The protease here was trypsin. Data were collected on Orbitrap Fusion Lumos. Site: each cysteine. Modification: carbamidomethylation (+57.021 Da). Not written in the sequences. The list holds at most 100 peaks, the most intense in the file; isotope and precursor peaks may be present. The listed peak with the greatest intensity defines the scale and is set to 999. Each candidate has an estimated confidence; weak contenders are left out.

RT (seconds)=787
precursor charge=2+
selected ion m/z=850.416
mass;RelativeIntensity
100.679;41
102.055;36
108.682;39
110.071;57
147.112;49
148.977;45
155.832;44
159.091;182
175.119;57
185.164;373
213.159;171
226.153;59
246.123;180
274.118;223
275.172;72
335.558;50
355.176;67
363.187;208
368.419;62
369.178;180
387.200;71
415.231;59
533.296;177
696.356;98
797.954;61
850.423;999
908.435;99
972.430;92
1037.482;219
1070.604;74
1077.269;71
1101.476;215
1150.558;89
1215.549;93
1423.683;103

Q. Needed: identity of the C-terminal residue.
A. Lysine, symbol K.

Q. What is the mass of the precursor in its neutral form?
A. From (m/z − 1.00728) × 2 we get 1698.817 Da.

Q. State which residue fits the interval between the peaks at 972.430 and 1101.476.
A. The step is 129.046; glutamate (E) has residue mass 129.043 and matches it.

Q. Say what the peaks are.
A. 147.112 -> y1 +K, 363.187 -> y3 +SE, 533.296 -> y5 +GL, 696.356 -> y6 +Y, 972.430 -> y8 +M(ox)E, 1101.476 -> y9 +E, 213.159 -> b2 +IV, 908.435 -> y8-CH4SO, 1037.482 -> y9-CH4SO, 1150.558 -> y10-CH4SO, 185.164 -> a2, 246.123 -> int SW-CO, 274.118 -> int SW, 387.200 -> int SWL, 102.055 -> immonium E, 159.091 -> immonium W

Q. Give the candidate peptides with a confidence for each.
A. IVSWLEM(ox)EYGLSEK
Posterior probability: 99%

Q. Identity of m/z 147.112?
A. Ion y1 is the peak at m/z 147.112: the last residue (K), charge 1+.

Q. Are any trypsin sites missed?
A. Zero missed sites.

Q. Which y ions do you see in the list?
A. y1, y3, y5, y6, y8 and y9.

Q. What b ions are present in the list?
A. b2.